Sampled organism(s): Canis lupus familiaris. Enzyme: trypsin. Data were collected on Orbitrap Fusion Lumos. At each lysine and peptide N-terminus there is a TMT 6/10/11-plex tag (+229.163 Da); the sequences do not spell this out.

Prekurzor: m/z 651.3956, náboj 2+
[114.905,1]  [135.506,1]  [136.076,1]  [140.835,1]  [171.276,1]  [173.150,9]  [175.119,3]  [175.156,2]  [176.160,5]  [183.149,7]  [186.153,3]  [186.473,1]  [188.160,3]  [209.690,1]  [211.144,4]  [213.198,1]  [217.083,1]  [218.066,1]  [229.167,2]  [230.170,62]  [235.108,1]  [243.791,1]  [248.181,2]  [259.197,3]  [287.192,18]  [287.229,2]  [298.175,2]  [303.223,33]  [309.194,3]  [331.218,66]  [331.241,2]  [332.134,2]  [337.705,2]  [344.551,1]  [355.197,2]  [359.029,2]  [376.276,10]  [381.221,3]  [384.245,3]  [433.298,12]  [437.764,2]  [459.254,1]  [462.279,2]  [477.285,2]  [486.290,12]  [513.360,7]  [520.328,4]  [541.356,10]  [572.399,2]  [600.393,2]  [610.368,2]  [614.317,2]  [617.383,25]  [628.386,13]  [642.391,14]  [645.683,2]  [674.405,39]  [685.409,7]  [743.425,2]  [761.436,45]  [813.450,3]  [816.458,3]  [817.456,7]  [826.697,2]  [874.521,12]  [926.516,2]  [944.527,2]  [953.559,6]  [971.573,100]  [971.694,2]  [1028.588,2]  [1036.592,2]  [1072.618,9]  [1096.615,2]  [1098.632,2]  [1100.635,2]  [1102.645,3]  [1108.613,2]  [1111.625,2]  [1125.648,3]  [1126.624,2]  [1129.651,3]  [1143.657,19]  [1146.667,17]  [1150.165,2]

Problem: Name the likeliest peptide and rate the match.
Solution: TPLSGPSGK
Match confidence: very high

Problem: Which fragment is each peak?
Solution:
mz,ion
183.149,int. PL-CO
211.144,int. PL
230.170,cleaved tag
298.175,int. PLS
303.223,a1
309.194,y4^2+
331.218,b1
337.705,y5^2+
355.197,int. PLSG
376.276,y1
381.221,y6^2+
433.298,y2
437.764,y7^2+
477.285,y8-H2O^2+
486.290,y8^2+
513.360,a3
520.328,y3
541.356,b3
600.393,a4
617.383,y4
628.386,b4
642.391,parent-H2O^2+
674.405,y5
685.409,b5
743.425,y6-H2O
761.436,y6
874.521,y7
926.516,b8
953.559,y8-H2O
971.573,y8